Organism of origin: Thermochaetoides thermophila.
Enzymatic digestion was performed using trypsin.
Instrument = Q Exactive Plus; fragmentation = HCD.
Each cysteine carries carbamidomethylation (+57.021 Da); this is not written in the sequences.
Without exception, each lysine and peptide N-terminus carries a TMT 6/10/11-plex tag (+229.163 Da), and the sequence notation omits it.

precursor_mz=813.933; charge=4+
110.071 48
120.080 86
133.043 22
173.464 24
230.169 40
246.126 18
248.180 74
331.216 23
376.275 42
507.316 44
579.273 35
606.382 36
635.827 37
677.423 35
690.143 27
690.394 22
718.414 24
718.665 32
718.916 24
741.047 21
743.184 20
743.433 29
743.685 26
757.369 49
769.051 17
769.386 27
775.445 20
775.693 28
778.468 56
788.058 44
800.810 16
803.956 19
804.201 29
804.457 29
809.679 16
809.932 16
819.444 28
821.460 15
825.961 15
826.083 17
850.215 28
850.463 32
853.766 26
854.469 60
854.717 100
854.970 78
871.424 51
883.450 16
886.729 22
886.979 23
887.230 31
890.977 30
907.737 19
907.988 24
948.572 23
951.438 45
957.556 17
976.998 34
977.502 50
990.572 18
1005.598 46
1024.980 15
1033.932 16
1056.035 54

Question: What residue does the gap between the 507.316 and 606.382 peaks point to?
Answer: A residue mass of 99.068, that of valine (V), matches the observed gap of 99.066.

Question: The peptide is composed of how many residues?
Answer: The peptide has 26 residues.

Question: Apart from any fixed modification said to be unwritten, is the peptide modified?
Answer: None.

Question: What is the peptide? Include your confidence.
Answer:
- TPYIDYFRPIVADGDTGHGGLTAVMK	0.99

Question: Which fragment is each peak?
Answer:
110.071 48 immonium H
120.080 86 immonium F
133.043 22 ?
173.464 24 ?
230.169 40 whole tag
246.126 18 ?
248.180 74 ?
331.216 23 b1
376.275 42 y1
507.316 44 y2
579.273 35 ?
606.382 36 y3
635.827 37 ?
677.423 35 y4
690.143 27 ?
690.394 22 ?
718.414 24 ?
718.665 32 ?
718.916 24 ?
741.047 21 ?
743.184 20 ?
743.433 29 ?
743.685 26 ?
757.369 49 ?
769.051 17 b19+++
769.386 27 b19+++ M+1
775.445 20 ?
775.693 28 ?
778.468 56 y5
788.058 44 b20+++
800.810 16 ?
803.956 19 ?
804.201 29 ?
804.457 29 ?
809.679 16 p-NH3++++
809.932 16 p-NH3++++ M+1
819.444 28 b5
821.460 15 ?
825.961 15 ?
826.083 17 ?
850.215 28 ?
850.463 32 ?
853.766 26 ?
854.469 60 ?
854.717 100 ?
854.970 78 ?
871.424 51 ?
883.450 16 ?
886.729 22 ?
886.979 23 ?
887.230 31 ?
890.977 30 b13++
907.737 19 ?
907.988 24 ?
948.572 23 y7
951.438 45 ?
957.556 17 ?
976.998 34 b15++
977.502 50 b15++ M+1
990.572 18 ?
1005.598 46 y8
1024.980 15 ?
1033.932 16 ?
1056.035 54 b17++

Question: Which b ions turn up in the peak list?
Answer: b1, b5, b13, b15, b17, b19 and b20.

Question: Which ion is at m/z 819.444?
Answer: That peak, m/z 819.444, is b5: the first 5 residues (TPYID), charge 1+.

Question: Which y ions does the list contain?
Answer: y1, y2, y3, y4, y5, y7 and y8.